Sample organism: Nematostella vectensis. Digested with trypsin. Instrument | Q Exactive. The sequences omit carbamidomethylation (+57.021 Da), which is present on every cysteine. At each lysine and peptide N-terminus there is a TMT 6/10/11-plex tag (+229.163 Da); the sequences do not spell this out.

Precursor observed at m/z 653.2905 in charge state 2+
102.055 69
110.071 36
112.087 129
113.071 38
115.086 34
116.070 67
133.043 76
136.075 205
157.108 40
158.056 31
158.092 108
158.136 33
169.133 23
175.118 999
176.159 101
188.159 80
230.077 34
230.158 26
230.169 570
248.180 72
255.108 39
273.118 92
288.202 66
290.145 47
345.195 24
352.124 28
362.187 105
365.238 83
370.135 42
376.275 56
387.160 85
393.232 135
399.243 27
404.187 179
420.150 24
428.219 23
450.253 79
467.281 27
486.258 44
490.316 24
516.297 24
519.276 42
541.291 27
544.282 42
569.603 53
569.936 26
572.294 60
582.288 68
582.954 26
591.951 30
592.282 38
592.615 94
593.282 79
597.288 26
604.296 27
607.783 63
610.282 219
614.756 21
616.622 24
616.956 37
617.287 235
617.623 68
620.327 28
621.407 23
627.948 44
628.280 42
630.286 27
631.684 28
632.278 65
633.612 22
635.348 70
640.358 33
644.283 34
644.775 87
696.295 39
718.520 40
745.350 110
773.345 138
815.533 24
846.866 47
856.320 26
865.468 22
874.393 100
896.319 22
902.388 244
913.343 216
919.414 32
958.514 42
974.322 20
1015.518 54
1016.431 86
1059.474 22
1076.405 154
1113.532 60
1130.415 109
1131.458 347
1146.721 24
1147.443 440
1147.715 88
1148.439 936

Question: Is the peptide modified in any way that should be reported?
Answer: No, none.

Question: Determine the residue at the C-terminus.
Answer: Residue: arginine (R).

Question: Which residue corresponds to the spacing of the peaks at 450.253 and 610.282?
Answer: The residue matching the gap of 160.029 is cysteine (C) with carbamidomethylation, residue mass 160.031.

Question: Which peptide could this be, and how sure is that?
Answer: YGCYENDR, probability 99%

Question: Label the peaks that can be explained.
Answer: 175.118 y1, 290.145 y2, 404.187 y3, 696.295 y5, 856.320 y6, 913.343 y7, 393.232 b1, 450.253 b2, 610.282 b3, 773.345 b4, 902.388 b5, 1016.431 b6, 1131.458 b7, 157.108 y1-H2O, 158.092 y1-NH3, 273.118 y2-NH3, 387.160 y3-NH3, 420.150 y6-NH3++, 896.319 y7-NH3, 365.238 a1, 582.288 a3, 745.350 a4, 874.393 a5, 644.283 parent-H2O++, 644.775 parent-NH3++, 102.055 imm E, 112.087 imm R-NH3, 133.043 imm C(cam), 136.075 imm Y, 230.169 cleaved tag